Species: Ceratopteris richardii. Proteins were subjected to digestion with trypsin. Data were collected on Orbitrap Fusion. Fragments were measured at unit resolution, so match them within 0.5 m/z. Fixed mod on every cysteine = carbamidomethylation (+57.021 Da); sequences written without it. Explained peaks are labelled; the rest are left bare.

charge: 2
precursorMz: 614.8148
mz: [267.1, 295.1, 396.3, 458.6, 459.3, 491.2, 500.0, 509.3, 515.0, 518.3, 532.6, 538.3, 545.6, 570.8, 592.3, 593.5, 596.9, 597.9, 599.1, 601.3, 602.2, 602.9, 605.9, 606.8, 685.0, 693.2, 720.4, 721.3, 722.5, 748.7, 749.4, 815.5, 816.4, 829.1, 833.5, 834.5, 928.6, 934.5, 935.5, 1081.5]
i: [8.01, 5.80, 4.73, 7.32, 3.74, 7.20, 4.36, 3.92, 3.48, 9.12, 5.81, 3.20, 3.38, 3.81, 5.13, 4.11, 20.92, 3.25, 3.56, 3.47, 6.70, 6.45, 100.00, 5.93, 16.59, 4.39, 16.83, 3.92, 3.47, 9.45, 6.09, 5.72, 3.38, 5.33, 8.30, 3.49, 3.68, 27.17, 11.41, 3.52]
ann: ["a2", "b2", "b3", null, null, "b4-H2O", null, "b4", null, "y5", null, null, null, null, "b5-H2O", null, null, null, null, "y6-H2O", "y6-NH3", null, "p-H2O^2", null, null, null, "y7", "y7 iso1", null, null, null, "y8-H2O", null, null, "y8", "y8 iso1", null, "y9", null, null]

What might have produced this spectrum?
FFTLTTGANEK, probability 99%

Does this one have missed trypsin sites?
No, none.

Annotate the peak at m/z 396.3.
mz=396.3; ion=b3; description=the first 3 residues (FFT), charge 1+